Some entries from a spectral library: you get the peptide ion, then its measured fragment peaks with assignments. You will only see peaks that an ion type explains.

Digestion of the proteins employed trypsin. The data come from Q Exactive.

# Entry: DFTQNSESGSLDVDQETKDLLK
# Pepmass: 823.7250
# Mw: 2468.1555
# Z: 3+
No.	Product m/z	I	assignment
1	120.081	0.58	immonium F
2	129.102	0.45	y1-H2O
3	130.087	0.14	y1-NH3
4	147.113	0.23	y1
5	173.129	0.08	internal-SL-CO
6	201.123	0.14	internal-SL
7	202.082	0.12	internal-NS
8	212.103	0.15	internal-TQ-H2O
9	229.118	0.14	internal-LD
10	230.114	0.30	internal-TQ
11	235.108	1.00	a2
12	244.092	0.09	internal-DQ
13	249.124	0.10	internal-FT
14	260.197	0.15	y2
15	263.103	0.39	b2
16	316.152	0.07	internal-SLD
17	346.139	0.13	b3-H2O
18	364.150	0.13	b3
19	373.281	0.10	y3
20	488.313	0.11	y4
21	717.457	0.11	y6
22	974.558	0.09	y8
23	1089.578	0.19	y9
24	1188.649	0.10	y10
25	1303.674	0.13	y11
Confidence: high